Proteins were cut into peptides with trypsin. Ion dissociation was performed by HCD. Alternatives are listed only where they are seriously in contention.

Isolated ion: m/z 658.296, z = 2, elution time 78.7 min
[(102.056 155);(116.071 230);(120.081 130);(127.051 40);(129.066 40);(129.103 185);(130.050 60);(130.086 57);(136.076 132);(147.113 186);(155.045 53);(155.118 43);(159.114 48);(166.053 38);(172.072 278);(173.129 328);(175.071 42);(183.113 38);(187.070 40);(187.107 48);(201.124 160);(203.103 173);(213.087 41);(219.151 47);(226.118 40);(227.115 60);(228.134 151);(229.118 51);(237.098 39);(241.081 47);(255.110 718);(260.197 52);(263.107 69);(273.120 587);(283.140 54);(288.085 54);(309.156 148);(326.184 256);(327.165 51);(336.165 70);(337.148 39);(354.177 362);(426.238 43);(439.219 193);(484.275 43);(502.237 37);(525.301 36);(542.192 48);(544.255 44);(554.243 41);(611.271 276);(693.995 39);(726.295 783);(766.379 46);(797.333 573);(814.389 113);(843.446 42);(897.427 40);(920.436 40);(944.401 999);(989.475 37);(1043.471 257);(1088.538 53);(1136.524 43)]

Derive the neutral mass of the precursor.
Result 1314.577 Da; calc: (m/z − 1.00728) × 2.

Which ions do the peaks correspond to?
147.113 = y(1)+, 439.219 = y(3)+, 554.243 = y(4)+, 611.271 = y(5)+, 726.295 = y(6)+, 797.333 = y(7)+, 944.401 = y(8)+, 1043.471 = y(9)+, 172.072 = b(2)+, 273.120 = b(3)+, 129.103 = y(1)-H2O+, 130.086 = y(1)-NH3+, 155.045 = b(2)-NH3+, 255.110 = b(3)-H2O+, 354.177 = b(4)-H2O+, 173.129 = internal TV-CO, 183.113 = internal TV-H2O, 187.070 = internal AN[Deamidated], 201.124 = internal TV, 288.085 = internal N[Deamidated]GD, 102.056 = imm. E, 120.081 = imm. F, 136.076 = imm. Y

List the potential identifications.
GNTVFAN[Deamidated]GDYEK
Match confidence: 99%

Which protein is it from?
Intraflagellar transport protein 88 homolog (IFT88, Q13099), residues 491 to 502.

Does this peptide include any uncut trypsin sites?
No, none.